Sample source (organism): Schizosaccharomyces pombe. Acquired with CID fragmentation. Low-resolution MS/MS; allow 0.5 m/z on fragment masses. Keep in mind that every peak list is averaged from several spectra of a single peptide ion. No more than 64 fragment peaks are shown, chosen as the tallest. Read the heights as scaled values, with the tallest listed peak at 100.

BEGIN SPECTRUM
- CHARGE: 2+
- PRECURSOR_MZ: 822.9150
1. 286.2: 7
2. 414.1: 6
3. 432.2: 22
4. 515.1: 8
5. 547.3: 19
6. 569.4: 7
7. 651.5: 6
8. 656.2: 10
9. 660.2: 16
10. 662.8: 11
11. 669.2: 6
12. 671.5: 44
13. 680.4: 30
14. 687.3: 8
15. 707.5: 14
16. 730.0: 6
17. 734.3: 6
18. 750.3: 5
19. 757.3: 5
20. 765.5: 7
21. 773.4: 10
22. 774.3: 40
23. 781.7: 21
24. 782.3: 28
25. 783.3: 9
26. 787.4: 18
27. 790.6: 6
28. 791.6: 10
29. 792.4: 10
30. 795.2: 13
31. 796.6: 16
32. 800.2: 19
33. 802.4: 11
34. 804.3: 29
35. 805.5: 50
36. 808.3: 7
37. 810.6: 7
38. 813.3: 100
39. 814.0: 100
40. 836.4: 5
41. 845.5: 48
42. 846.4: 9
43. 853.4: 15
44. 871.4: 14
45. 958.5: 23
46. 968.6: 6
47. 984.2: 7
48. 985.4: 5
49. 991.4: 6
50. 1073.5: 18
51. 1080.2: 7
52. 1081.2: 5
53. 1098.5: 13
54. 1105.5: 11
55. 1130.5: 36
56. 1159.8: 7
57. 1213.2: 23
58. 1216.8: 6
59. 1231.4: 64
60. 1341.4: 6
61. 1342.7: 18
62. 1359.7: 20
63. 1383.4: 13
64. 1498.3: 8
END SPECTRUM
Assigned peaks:
286.2,b2
432.2,y4
515.1,b4
547.3,y5
660.2,y6
669.2,b6-H2O
671.5,y13-H2O 2+
680.4,y13 2+
687.3,b6
757.3,y7-NH3
773.4,y14 2+
774.3,y7
782.3,b7-H2O
800.2,b7
814.0,parent-H2O 2+
845.5,y8
846.4,y8 M+1
853.4,b8-H2O
871.4,b8
958.5,y9
968.6,b9-NH3
1073.5,y10
1098.5,b10
1130.5,y11
1231.4,y12
1342.7,y13-NH3
1359.7,y13
1383.4,b13
Best match: VWQTGDLANLDGLDK
Estimated confidence: secure
Modified residues: none
Theoretical neutral mass: 1643.8155 Da
Matched intensity: 58%
Protein: Prolyl 3,4-dihydroxylase ofd1 (ofd1, Q11120)
Protein positions: 73-87
Protein's organism: Schizosaccharomyces pombe